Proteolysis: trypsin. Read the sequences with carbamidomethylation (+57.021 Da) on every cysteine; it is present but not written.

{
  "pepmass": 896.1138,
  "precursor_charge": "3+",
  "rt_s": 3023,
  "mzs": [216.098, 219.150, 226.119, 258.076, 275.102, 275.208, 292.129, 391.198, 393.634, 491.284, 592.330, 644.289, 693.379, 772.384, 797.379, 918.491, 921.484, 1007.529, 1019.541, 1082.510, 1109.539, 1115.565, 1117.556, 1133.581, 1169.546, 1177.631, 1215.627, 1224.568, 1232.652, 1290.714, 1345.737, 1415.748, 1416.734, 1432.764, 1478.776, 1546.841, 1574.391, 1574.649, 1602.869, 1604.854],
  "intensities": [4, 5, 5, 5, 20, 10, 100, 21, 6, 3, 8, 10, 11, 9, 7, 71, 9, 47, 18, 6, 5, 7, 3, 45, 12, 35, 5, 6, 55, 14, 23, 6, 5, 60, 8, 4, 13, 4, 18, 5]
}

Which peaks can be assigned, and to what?
216.098	NT internal
226.119	PQ internal
275.102	b2-NH3
275.208	y2
292.129	b2
391.198	b3
491.284	y4
592.330	y5
644.289	PQTTTD internal
693.379	y6
918.491	y8
1019.541	y9
1115.565	y10-H2O
1133.581	y10
1215.627	y11-NH3
1232.652	y11
1345.737	y12
1415.748	y13-NH3
1432.764	y13
1602.869	y15

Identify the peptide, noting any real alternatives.
YQVFSDNTEGISIVNTPQTTTDKK, 0.99